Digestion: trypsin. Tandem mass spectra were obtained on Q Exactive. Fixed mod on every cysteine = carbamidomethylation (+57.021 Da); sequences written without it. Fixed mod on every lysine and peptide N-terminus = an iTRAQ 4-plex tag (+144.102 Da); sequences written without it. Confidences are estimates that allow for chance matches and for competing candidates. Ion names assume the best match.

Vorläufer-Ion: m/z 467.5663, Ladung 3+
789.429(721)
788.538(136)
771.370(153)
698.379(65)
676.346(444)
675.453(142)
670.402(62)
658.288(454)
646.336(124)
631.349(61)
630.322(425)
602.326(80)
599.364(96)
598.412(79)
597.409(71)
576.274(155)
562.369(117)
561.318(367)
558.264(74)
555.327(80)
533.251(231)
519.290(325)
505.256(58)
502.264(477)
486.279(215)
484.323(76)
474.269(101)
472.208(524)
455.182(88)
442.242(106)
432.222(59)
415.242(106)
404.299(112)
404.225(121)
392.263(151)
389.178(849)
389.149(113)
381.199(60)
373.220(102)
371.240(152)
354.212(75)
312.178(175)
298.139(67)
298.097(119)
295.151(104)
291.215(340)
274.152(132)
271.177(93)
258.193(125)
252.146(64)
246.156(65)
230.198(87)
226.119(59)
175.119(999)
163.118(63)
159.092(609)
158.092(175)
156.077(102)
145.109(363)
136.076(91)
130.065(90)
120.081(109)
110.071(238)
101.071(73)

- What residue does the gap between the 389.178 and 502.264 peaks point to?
  The step is 113.086; leucine or isoleucine (L/I) has residue mass 113.084 and matches it.

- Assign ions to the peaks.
  175.119 y1; 312.178 y2; 472.208 y3; 658.288 y4; 771.370 y5; 274.152 b1; 389.178 b2; 502.264 b3; 630.322 b4; 158.092 y1-NH3; 295.151 y2-NH3; 455.182 y3-NH3; 246.156 a1; 474.269 a3; 602.326 a4; 298.097 internal CH; 101.071 immonium Q; 110.071 immonium H; 159.092 immonium W; 145.109 cleaved tag

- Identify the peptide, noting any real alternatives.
  EDLQLWCHR
Probability: 99%

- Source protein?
  Lysocardiolipin acyltransferase 1 (Lclat1, Q3UN02), residues 260 to 268.